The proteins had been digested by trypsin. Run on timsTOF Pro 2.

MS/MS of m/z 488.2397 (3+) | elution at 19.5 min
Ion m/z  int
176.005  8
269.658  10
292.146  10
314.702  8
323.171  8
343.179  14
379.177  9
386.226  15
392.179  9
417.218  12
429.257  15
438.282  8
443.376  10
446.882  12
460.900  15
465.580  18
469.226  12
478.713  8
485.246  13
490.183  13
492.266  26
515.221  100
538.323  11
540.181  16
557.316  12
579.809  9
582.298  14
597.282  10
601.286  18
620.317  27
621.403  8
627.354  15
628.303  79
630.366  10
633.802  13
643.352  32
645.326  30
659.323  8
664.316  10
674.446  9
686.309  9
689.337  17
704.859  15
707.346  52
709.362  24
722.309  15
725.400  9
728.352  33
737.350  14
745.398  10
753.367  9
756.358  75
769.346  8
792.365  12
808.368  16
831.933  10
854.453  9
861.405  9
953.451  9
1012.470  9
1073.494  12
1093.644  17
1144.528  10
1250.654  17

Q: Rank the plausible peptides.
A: GERGDLQSQAM(ox)VR
Estimated confidence: very high
Next best: nothing close

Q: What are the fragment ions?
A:
  515.221 b5
  628.303 b6
  756.358 b7
  707.346 y6
  643.352 y6-CH4SO
  620.317 y5
  492.266 y4
  689.337 y6-H2O
  343.179 b3
  953.451 b9-H2O